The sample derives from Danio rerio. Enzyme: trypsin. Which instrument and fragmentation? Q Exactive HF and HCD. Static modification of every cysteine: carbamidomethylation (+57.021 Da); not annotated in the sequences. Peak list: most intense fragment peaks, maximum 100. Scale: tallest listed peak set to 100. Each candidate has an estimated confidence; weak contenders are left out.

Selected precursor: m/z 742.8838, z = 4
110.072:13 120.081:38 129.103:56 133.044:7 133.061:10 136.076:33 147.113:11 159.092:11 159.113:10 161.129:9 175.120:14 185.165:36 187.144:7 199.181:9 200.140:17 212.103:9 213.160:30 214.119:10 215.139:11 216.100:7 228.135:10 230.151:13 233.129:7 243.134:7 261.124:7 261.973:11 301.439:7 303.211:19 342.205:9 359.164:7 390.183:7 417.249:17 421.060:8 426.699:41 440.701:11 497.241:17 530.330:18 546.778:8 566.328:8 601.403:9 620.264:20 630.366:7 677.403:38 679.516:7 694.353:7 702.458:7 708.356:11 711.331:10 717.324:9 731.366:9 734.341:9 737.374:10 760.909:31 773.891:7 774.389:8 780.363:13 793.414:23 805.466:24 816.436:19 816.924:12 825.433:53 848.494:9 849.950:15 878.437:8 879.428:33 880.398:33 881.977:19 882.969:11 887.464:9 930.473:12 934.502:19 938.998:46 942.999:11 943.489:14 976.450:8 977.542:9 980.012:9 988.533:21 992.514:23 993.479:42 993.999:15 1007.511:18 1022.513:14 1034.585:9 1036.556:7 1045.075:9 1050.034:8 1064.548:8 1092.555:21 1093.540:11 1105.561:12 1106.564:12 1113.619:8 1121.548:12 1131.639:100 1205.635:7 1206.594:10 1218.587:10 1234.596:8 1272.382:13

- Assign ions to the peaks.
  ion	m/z
y11	1131.639
y15++	825.433
y17++	938.998
b8	993.479
immonium F	120.081
internal LV-CO	185.165
b7	880.398
immonium Y	136.076
y14++	760.909
internal LV	213.160
y18++	988.533
b9	1092.555
b5	620.264
y16++	881.977
y15-H2O++	816.436
b8++	497.241
internal NI-CO	200.140
y1	175.120
internal TK	230.151
y15-NH3++	816.924
y17-NH3++	930.473
internal IE-CO	215.139
b7++	440.701
internal VN	214.119
internal NI	228.135
b10	1206.594
y19++	1045.075
y18-NH3++	980.012
internal NP	212.103
y10	1034.585
y5	601.403
b6	717.324
y11-H2O	1113.619
a9	1064.548
y11++	566.328
b9++	546.778
b8-NH3	976.450
b6++	359.164
internal IE	243.134
y6	702.458
y12++	630.366
y19-NH3++	1036.556
internal PY	261.124
internal PY-CO	233.129
internal CTK	390.183
immonium C(cam)	133.044

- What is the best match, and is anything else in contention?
  FDKDNPYLVNIECTKPGSTSTSLLLR
Confidence: high, 99%

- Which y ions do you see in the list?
  y1, y5, y6, y10, y11, y12, y14, y15, y16, y17, y18 and y19.

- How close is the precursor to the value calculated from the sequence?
  m/z (calc) = 742.8826; error = +1.7 ppm.

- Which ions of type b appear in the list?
  b5, b6, b7, b8, b9 and b10.

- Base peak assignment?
  The annotation at m/z 1131.639 is y11, which stands for the last 11 residues (PGSTSTSLLLR), charge 1+.